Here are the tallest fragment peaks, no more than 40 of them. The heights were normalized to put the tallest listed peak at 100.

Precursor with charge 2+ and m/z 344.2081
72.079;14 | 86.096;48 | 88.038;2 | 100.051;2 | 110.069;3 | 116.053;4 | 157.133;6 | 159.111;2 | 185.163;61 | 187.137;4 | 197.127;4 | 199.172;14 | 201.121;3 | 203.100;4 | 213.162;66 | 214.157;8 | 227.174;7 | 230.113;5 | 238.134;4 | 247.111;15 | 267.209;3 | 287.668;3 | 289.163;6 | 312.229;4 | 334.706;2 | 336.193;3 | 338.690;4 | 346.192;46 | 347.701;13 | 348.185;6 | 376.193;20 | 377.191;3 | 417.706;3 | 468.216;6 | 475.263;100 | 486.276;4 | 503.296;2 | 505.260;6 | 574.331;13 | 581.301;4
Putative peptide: IVVSGGR
Confidence: 0.95
Formula: C29H54N10O9
Calculated mass: 686.4075 Da
Intensity explained: 64%
Stretches of unproven order: G5-R7
Marked peaks: 72.079 (V immonium), 86.096 (L/I immonium), 185.163 (a2), 213.162 (b2), 238.134 (y5^2+), 287.668 (y6^2+), 289.163 (y3), 312.229 (b3), 376.193 (y4), 475.263 (y5), 574.331 (y6)

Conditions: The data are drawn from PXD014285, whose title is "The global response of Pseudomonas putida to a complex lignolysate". The sample was obtained from Pseudomonas putida KT2440. Cleavage enzyme: trypsin. Tandem mass spectra were obtained on 6550 iFunnel Q-TOF LC/MS.